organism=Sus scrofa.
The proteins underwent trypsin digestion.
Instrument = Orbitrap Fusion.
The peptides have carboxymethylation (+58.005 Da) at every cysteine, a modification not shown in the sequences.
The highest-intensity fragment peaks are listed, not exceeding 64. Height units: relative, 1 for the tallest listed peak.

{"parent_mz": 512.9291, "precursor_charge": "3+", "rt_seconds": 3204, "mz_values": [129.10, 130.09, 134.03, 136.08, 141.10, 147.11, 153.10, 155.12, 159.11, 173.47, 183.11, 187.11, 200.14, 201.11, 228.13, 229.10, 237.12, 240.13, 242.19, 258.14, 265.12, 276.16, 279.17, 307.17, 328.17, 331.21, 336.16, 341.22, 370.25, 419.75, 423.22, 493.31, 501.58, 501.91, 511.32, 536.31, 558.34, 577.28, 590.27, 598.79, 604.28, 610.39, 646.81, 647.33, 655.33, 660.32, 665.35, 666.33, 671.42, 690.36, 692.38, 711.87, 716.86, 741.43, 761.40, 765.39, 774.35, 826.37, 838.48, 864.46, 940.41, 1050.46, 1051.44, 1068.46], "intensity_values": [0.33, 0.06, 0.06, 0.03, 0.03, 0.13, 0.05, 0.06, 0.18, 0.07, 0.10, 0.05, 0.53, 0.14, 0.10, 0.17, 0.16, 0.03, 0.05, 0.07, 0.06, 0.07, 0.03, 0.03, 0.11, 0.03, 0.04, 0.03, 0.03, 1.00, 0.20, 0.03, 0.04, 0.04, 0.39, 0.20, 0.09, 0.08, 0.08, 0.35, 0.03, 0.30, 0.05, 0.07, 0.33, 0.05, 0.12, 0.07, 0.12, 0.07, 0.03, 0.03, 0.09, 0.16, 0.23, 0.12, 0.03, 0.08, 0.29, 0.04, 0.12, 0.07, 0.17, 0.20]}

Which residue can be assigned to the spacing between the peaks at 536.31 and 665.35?
It works out to 129.04, which fits glutamate (E) (residue mass 129.04).

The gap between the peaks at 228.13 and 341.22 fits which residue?
The match is leucine or isoleucine (L/I): gap 113.09, residue mass 113.08.

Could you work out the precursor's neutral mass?
The m/z less the proton mass (1.00728), all multiplied by 3, is 1535.765 Da.

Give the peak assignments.
mz,ion
147.11,y1 +K
276.16,y2 +E
423.22,y3 +F
536.31,y4 +L
665.35,y5 +E
826.37,y6 +C
940.41,y7 +N
1068.46,y8 +Q
598.79,y9²⁺ +K
655.33,y10²⁺ +I
711.87,y11²⁺ +L
228.13,b2 +NL
341.22,b3 +I
129.10,y1-H2O
130.09,y1-NH3
258.14,y2-H2O
1050.46,y8-H2O
1051.44,y8-NH3
590.27,y9-NH3²⁺
646.81,y10-NH3²⁺
200.14,a2
370.25,IKQ internal

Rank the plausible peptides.
NLIKQNCELFEK (prob. 0.99)
Apparently also in the isolation window: SVPMVPPGIK, charge 2, m/z 512.80; its peaks: b2 187.11, y5 511.32, y6 610.39, y7 741.43, y8 838.48